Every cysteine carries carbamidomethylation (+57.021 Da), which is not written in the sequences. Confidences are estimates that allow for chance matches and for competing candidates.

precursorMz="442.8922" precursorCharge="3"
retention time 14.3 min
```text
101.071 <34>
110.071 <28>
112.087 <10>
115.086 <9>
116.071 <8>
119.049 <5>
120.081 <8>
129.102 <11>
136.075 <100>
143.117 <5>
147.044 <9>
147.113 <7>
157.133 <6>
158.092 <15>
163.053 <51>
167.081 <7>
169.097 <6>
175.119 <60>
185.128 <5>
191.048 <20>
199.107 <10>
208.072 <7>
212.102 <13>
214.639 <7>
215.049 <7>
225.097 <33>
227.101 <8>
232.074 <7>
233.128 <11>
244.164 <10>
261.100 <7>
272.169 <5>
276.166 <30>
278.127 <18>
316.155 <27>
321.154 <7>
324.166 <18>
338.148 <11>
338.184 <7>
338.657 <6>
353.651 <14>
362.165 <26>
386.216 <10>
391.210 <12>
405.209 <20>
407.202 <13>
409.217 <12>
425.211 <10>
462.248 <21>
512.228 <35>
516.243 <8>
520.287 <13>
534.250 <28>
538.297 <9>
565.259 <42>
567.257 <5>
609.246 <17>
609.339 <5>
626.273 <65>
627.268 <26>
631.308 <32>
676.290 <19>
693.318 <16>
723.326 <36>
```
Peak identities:
y1: 175.119
y2: 276.166
y3: 405.209
y4: 534.250
y5: 631.308
y5 2+: 316.155
b2: 225.097
b3: 324.166
b4: 425.211
b5: 538.297
b6: 609.339
y1-NH3: 158.092
y4-H2O: 516.243
b4-H2O: 407.202
b5-H2O: 520.287
HVT internal: 338.184
H immonium: 110.071
R-NH3 immonium: 112.087
Proposed sequence: SHVTLASPEETR
Posterior probability: 99%
Lower-ranked matches: none
Monoisotopic mass: 1325.6575 Da; Error: -2.1 ppm; Explained intensity: 32%; Bond coverage: 10 of 11; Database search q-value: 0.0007; From protein: Vasorin (VASN, Q6EMK4); Location: 316-327; Measured neutral mass: 1325.655 Da; Specificity: one end was not made by the enzyme

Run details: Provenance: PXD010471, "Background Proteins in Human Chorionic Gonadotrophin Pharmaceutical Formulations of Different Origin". Organism: Homo sapiens. Proteins were subjected to digestion with trypsin. Instrument: Q Exactive, HCD.